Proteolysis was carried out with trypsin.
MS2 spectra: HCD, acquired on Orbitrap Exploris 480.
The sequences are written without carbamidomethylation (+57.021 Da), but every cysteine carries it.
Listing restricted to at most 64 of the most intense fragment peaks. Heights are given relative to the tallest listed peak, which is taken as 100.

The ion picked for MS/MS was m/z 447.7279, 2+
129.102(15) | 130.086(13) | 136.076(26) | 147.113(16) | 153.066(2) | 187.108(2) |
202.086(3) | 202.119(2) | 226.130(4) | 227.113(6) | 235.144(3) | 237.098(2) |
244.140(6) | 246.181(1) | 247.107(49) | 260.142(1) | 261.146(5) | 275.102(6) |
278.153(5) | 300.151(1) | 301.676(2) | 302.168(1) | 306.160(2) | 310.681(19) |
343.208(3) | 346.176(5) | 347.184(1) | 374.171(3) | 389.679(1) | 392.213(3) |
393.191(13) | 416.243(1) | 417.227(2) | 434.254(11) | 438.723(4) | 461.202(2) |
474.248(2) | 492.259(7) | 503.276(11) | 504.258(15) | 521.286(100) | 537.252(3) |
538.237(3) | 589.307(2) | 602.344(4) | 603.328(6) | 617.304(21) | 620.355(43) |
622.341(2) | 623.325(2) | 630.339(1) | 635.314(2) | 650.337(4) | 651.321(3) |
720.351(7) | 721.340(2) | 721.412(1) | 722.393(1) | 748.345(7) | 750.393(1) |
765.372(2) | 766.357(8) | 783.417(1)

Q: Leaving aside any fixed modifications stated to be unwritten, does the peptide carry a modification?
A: Yes, this peptide has cyclisation to pyroglutamate on the N-terminus.

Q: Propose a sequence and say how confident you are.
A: (pyro)-EYVSRMK
Assignment confidence: 0.90

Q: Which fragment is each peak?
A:
ion	m/z
y1-H2O	129.102
y1-NH3	130.086
imm(Y)	136.076
y1	147.113
int(VS)	187.108
int(SR-H2O)	226.130
int(SR)	244.140
a2	247.107
y2-H2O	260.142
y4^2+	261.146
b2	275.102
y2	278.153
b5-H2O^2+	300.151
y5-H2O^2+	301.676
y5-NH3^2+	302.168
y5^2+	310.681
int(VSR)	343.208
a3	346.176
b3	374.171
y6^2+	392.213
y3-H2O	416.243
y3-NH3	417.227
y3	434.254
prec-H2O^2+	438.723
b4	461.202
int(VSRM)	474.248
y4-H2O	503.276
y4-NH3	504.258
y4	521.286
a5	589.307
y5-H2O	602.344
y5-NH3	603.328
b5	617.304
y5	620.355
a6	720.351
b6	748.345
y6	783.417

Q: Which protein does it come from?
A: Heat shock protein 83 (LOC113496266, A0A7E5VSK5), residues 470 to 476.

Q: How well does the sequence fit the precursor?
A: Since the calculated m/z is 447.7287, the error works out to -1.9 ppm.

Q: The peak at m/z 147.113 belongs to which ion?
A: The signal at m/z 147.113 is annotated y1: the last residue (K), charge 1+.